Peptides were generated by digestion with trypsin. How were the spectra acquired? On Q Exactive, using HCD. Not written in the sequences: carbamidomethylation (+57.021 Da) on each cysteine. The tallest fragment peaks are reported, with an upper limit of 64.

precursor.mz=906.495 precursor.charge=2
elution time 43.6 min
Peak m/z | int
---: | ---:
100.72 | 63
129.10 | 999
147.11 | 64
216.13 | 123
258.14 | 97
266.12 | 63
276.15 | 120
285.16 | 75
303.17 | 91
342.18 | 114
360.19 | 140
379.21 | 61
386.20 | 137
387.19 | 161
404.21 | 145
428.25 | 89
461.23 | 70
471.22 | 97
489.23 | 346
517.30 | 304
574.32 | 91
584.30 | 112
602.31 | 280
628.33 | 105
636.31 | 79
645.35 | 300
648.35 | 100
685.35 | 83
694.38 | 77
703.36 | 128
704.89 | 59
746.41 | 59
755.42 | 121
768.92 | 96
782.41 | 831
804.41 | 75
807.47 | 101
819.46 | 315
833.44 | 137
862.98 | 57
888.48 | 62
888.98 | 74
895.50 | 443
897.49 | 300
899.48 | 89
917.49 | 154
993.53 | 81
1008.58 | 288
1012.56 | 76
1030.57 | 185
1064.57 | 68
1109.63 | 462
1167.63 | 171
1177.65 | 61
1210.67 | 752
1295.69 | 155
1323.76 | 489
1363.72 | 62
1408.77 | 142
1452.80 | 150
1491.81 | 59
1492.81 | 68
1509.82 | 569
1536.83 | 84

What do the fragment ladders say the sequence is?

Precursor m/z 906.495 at 2+ works out to 1810.975 Da neutral mass.

From the C-terminus, the y series, with water plus one proton (19.018) as its origin:
y1 147.11: +128.09 = K
y2 276.15: +129.04 = E
y3 404.21: +128.06 = Q
y4 517.30: +113.09 = L/I
y5 645.35: +128.05 = Q
y6 782.41: +137.06 = H
y7 895.50: +113.09 = L/I
y8 1008.58: +113.08 = L/I
y9 1109.63: +101.05 = T
y10 1210.67: +101.04 = T
y11 1323.76: +113.09 = L/I
y12 1452.80: +129.04 = E
y13 1509.82: +57.02 = G
Remainder from the last y ion to MH+: 302.16 = a gap, not read here

The b series is read from the N-terminus and starts from a proton (1.007):
b 303.17: +302.16 = a gap, not read here
b 360.19: +57.02 = G
b 489.23: +129.04 = E
b 602.31: +113.08 = L/I
b 703.36: +101.05 = T
b 804.41: +101.05 = T
b 917.49: +113.08 = L/I
b 1030.57: +113.08 = L/I
b 1167.63: +137.06 = H
b 1295.69: +128.06 = Q
b 1408.77: +113.08 = L/I
b 1536.83: +128.06 = Q
Beyond the last b ion, up to the whole peptide (MH+, less water): 257.14 = possibly E + K, or R + T

Sequence with mass gaps: <gap 302.16>GELTTLLHQLQEK. Each L may be isoleucine.

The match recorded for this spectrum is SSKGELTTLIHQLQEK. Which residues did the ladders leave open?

302.16: SSK, 302.159 by calculation
The peptide's calculated mass is 1810.979 Da.

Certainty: firm, 99%
Labelled peaks:
y1-H2O: 129.10
y1: 147.11
int(SK): 216.13
y2-H2O: 258.14
int(HQ): 266.12
y2: 276.15
b3-H2O: 285.16
b3: 303.17
b4-H2O: 342.18
b4: 360.19
int(IHQ): 379.21
y3-H2O: 386.20
y3-NH3: 387.19
y3: 404.21
int(KGEL): 428.25
a5: 461.23
b5-H2O: 471.22
b5: 489.23
y4: 517.30
a6: 574.32
b6-H2O: 584.30
b6: 602.31
y5-NH3: 628.33
y5: 645.35
b12(2+): 648.35
b7-H2O: 685.35
b7: 703.36
b13(2+): 704.89
y13-H2O(2+): 746.41
y13(2+): 755.42
b14(2+): 768.92
y6: 782.41
b8: 804.41
y14(2+): 819.46
b15(2+): 833.44
y15(2+): 862.98
y7: 895.50
parent-H2O(2+): 897.49
b9-H2O: 899.48
b9: 917.49
y8: 1008.58
b10-H2O: 1012.56
b10: 1030.57
y9: 1109.63
b11: 1167.63
y10: 1210.67
b12: 1295.69
y11: 1323.76
b13: 1408.77
y12: 1452.80
y13-H2O: 1491.81
y13-NH3: 1492.81
y13: 1509.82
b14: 1536.83